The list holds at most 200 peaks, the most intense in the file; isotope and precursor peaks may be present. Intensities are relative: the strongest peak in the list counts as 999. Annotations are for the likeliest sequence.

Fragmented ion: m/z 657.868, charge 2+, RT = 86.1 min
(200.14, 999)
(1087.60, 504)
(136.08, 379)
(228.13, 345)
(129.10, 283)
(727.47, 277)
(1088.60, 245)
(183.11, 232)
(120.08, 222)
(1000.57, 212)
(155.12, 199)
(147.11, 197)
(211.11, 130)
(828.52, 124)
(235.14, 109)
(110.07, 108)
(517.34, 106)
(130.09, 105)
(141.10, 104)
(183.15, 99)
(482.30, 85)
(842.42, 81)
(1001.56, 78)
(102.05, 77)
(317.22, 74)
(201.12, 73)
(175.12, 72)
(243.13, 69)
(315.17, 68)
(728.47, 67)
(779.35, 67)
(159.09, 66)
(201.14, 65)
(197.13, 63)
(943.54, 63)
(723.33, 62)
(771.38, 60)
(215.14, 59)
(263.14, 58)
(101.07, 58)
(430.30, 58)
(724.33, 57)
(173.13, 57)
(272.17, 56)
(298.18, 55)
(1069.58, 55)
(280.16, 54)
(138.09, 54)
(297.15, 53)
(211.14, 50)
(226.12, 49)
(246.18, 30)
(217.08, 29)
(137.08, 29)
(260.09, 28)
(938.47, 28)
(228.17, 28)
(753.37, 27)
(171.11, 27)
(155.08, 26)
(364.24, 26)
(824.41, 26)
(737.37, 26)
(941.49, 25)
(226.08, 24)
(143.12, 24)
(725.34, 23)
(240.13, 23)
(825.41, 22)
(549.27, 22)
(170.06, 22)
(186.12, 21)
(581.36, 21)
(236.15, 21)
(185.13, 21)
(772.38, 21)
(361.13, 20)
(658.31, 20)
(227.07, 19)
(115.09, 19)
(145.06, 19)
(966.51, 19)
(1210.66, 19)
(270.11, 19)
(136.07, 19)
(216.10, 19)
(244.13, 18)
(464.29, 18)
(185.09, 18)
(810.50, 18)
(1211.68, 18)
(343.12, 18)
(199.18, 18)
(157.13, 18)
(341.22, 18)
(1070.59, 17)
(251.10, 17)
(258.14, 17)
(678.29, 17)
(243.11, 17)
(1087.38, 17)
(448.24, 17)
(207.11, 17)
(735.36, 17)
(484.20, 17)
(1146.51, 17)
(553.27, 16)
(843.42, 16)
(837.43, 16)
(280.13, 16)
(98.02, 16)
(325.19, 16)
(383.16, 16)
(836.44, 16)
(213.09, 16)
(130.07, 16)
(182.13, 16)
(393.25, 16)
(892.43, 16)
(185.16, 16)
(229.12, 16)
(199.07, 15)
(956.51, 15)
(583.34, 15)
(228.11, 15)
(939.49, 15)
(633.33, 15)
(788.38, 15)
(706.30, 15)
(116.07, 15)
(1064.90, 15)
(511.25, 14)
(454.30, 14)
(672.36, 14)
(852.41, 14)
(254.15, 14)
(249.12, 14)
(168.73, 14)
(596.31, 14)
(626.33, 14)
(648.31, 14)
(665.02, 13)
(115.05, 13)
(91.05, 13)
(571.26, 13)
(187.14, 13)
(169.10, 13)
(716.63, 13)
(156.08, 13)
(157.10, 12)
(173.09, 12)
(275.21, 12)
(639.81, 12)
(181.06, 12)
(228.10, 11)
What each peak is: 129.10 y1-H2O, 130.09 y1-NH3, 143.12 internal AV-CO, 145.06 internal SG, 147.11 y1, 157.13 internal LA-CO, 171.11 internal AV, 173.13 internal LS-CO, 183.11 internal LS-H2O, 183.15 internal PL-CO, 185.13 internal LA, 199.07 internal DT-H2O, 200.14 a2, 201.12 internal LS, 201.14 a2 iso1, 211.11 b2-NH3, 211.14 internal PL, 217.08 internal DT, 228.13 b2, 228.17 y2-H2O, 240.13 internal LSG-H2O, 246.18 y2, 258.14 internal LSG, 260.09 internal SGD, 280.16 internal PLS-H2O, 297.15 b3-H2O, 298.18 internal PLS, 315.17 b3, 317.22 y3, 361.13 internal SGDT, 364.24 y7++, 430.30 y4, 482.30 internal PLSLA, 517.34 y5, 581.36 internal PLSLAV, 727.47 y7, 728.47 y7 iso1, 810.50 y8-H2O, 828.52 y8, 943.54 y9, 1000.57 y10, 1001.56 y10 iso1, 1069.58 y11-H2O, 1070.59 y11-H2O iso1, 1087.60 y11, 1088.60 y11 iso1
Top candidate: NLSGDTPLSLAVK, 99%
PTMs: none
Calculated monoisotopic mass: 1313.7191 Da
Matched intensity: 59%
Source protein: PARP (MEDL_31155, A0A8S3S6V7)
Neutral mass: 1313.721 Da
Order not shown by the fragments: N1-L2, P7-L8

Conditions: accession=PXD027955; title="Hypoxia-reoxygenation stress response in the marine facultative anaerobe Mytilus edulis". Taxon: Mytilus edulis. Recorded for this sample: material: digestive gland mitochondria; extract: phosphoprotein enrichment; treatment: hypoxia-reoxygenation (10 min anoxia, 15 min reoxygenation). The protease here was trypsin. The instrument used was Q Exactive.